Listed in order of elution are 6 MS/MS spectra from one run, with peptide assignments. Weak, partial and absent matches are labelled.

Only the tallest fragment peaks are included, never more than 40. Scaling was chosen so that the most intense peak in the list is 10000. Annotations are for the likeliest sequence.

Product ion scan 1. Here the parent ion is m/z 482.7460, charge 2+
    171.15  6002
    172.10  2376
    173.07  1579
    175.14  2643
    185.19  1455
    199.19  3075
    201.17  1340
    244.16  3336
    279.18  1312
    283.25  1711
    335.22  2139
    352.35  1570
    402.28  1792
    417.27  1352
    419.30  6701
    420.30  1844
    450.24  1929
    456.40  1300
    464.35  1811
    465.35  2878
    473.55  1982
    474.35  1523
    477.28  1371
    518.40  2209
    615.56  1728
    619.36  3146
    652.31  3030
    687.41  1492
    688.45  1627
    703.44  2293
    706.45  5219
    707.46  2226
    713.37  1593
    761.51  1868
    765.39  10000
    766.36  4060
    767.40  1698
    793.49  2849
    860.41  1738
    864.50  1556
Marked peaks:
175.14,y1+ +R
419.30,y3+ +PF
518.40,y4+ +V
619.36,y5+ +T
706.45,y6+ +S
793.49,y7+ +S
172.10,b2+ +NG
402.28,y3-NH3+
688.45,y6-H2O+
420.30,y3+ isotope
707.46,y6+ isotope
Candidates, best first: {"NGSSTVPFR": "95%"}
Modified residues: none | Theoretical neutral mass: 963.4774 Da | Intensity explained: 32% | Measured neutral mass: 963.477 Da

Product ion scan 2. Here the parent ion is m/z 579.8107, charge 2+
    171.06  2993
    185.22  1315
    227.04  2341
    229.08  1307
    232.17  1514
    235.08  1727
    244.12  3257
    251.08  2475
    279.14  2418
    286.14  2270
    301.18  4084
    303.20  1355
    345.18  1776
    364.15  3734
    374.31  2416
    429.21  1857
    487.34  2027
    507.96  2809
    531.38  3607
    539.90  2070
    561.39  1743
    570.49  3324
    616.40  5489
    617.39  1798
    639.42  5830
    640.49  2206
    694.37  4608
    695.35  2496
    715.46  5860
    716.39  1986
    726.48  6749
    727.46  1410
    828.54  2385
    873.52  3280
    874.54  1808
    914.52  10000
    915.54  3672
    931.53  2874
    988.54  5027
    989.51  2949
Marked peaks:
244.12,y2+ +PK
301.18,y3+ +G
429.21,y4+ +Q
639.42,y6+ +PI
726.48,y7+ +S
364.15,y7++
873.52,y8+ +F
988.54,y9+ +D
171.06,b2+ +GL
286.14,b3+ +D
570.49,p-H2O++
640.49,y6+ isotope
727.46,y7+ isotope
874.54,y8+ isotope
989.51,y9+ isotope
Candidates, best first: {"GLDFSPIQGPK": "98%"}
Modified residues: none | Theoretical neutral mass: 1157.6081 Da | Intensity explained: 41% | Measured neutral mass: 1157.607 Da

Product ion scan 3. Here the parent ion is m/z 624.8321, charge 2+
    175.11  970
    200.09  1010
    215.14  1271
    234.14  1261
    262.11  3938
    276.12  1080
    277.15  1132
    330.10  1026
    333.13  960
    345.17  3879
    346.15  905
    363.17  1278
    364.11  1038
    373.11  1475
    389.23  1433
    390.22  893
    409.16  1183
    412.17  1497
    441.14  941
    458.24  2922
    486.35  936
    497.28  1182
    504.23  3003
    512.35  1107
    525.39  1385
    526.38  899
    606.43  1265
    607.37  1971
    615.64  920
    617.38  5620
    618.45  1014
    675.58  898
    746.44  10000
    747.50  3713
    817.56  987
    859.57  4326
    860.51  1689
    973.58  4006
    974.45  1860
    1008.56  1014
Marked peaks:
175.11,y1+ +R
389.23,y3+ +TL
504.23,y4+ +D
617.38,y5+ +L
746.44,y6+ +E
859.57,y7+ +I
973.58,y8+ +N
276.12,b3+ +GAF
390.22,b4+ +N
373.11,b4-NH3+
486.35,b5-NH3+ or y4-H2O+
618.45,y5+ isotope
747.50,y6+ isotope
974.45,y8+ isotope
Candidates, best first: {"GAFNIELDTLR": "99%"}
Modified residues: none | Theoretical neutral mass: 1247.6510 Da | Intensity explained: 52% | Measured neutral mass: 1247.650 Da

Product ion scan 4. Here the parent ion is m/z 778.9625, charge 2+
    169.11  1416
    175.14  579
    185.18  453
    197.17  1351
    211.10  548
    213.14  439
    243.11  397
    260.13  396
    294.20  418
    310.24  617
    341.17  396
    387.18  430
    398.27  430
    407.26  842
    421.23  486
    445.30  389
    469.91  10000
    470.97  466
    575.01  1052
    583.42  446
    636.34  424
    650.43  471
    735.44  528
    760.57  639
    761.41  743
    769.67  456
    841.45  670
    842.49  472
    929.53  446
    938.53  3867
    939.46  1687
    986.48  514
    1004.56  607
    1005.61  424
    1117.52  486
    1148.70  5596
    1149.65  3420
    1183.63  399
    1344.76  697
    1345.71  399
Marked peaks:
175.14,y1+ +R
841.45,y7+
421.23,y7++
938.53,y8+ +P
469.91,y8++
1148.70,y10+ +PL
575.01,y10++
1344.76,y12+ +PV
213.14,b2+ +LV
310.24,b3+ +P
185.18,a2+
939.46,y8+ isotope
1149.65,y10+ isotope
1345.71,y12+ isotope
Candidates, best first: {"LVPVPLPPLAEQQR": "90%"}
Modified residues: none | Theoretical neutral mass: 1555.9086 Da | Intensity explained: 67% | Measured neutral mass: 1555.910 Da

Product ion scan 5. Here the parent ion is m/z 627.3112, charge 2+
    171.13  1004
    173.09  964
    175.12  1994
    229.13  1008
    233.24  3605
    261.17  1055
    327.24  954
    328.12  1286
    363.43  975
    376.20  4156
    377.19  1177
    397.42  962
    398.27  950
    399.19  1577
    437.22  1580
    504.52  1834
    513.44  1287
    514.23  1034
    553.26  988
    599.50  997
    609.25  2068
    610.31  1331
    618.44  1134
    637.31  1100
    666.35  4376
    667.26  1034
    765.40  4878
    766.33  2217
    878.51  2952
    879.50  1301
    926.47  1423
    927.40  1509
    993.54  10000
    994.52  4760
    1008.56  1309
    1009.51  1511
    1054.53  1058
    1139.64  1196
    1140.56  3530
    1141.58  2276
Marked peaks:
175.12,y1+ +R
437.22,y3+ +FD
666.35,y5+ +ND
765.40,y6+ +V
878.51,y7+ +L
993.54,y8+ +D
1140.56,y9+ +F
261.17,b2+ +IF
376.20,b3+ +D
233.24,a2+
618.44,p-H2O++
377.19,b3+ isotope
667.26,y5+ isotope
766.33,y6+ isotope
879.50,y7+ isotope
994.52,y8+ isotope
1141.58,y9+ isotope
Candidates, best first: {"IFDLVNDFDR": "98%"}
Modified residues: none | Theoretical neutral mass: 1252.6088 Da | Intensity explained: 65% | Measured neutral mass: 1252.608 Da

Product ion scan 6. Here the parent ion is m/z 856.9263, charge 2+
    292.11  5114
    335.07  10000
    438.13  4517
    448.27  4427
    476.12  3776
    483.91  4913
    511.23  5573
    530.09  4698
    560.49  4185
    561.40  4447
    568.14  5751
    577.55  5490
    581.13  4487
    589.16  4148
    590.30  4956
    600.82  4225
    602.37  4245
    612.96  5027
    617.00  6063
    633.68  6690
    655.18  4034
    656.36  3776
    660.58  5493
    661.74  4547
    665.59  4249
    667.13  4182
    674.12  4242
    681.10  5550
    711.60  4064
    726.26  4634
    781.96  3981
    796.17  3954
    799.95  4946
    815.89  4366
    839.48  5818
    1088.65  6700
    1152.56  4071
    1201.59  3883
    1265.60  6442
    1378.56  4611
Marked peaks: -
Candidates, best first: no peptide assigned
Measured neutral mass: 1711.838 Da

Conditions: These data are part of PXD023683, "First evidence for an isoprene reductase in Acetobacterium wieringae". Conditions of this sample: organism: enrichment culture (Acetobacterium wieringae and Comamonas sp.); material: cells; medium: H2/bicarbonate minimal medium; treatment: no isoprene; time: 10 days. The proteins underwent trypsin digestion. The measurements used Orbitrap Fusion Lumos as the mass spectrometer and HCD for fragmentation. Expect fragment mass errors of up to 0.5 m/z.